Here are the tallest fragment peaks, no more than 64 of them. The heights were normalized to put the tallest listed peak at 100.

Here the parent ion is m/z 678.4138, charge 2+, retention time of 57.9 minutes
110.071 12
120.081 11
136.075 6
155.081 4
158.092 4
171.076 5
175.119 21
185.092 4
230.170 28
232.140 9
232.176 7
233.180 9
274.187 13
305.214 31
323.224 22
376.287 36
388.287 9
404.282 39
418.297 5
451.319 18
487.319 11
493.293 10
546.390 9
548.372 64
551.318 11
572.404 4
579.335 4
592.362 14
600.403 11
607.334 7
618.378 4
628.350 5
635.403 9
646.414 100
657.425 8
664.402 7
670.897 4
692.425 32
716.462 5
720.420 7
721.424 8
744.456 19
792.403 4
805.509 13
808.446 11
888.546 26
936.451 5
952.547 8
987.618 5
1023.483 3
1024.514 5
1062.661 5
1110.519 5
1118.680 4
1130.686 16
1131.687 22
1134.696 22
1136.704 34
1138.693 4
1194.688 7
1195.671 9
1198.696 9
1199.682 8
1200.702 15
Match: (+304.21)-VM(+15.99)IGSPK(+304.21)
How sure: almost certain
Modifications: a TMTpro tag on the N-terminus, oxidation on M2 and a TMTpro tag on K7; Elemental formula: C48[13C]14H108N10[15N]4O16S; Precursor error: -0.7 ppm; Share of listed intensity explained: 51%; Backbone bonds with an ion: 6 of 6; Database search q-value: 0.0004; Organism: Homo sapiens; Neutral mass: 1354.813 Da; Order taken from the database: none
Peak assignments:
110.071 12 ?
120.081 11 ?
136.075 6 ?
155.081 4 ?
158.092 4 ?
171.076 5 ?
175.119 21 ?
185.092 4 ?
230.170 28 ?
232.140 9 ?
232.176 7 ?
233.180 9 ?
274.187 13 ?
305.214 31 tag ion
323.224 22 ?
376.287 36 a1
388.287 9 ?
404.282 39 b1
418.297 5 ?
451.319 18 y1
487.319 11 b2-CH4SO
493.293 10 ?
546.390 9 ?
548.372 64 y2
551.318 11 b2
572.404 4 ?
579.335 4 ?
592.362 14 ?
600.403 11 b3-CH4SO
607.334 7 ?
618.378 4 y3-NH3
628.350 5 ?
635.403 9 y3
646.414 100 precursor-CH4SO++
657.425 8 b4-CH4SO
664.402 7 b3
670.897 4 ?
692.425 32 y4
716.462 5 ?
720.420 7 ?
721.424 8 b4
744.456 19 b5-CH4SO
792.403 4 ?
805.509 13 y5
808.446 11 ?
888.546 26 y6-CH4SO
936.451 5 ?
952.547 8 y6
987.618 5 ?
1023.483 3 ?
1024.514 5 ?
1062.661 5 ?
1110.519 5 ?
1118.680 4 ?
1130.686 16 ?
1131.687 22 ?
1134.696 22 ?
1136.704 34 ?
1138.693 4 ?
1194.688 7 ?
1195.671 9 ?
1198.696 9 ?
1199.682 8 ?
1200.702 15 ?

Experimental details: The sample under study is from Homo sapiens. The protease here was trypsin. Recorded with HCD fragmentation (instrument: Orbitrap Exploris 480).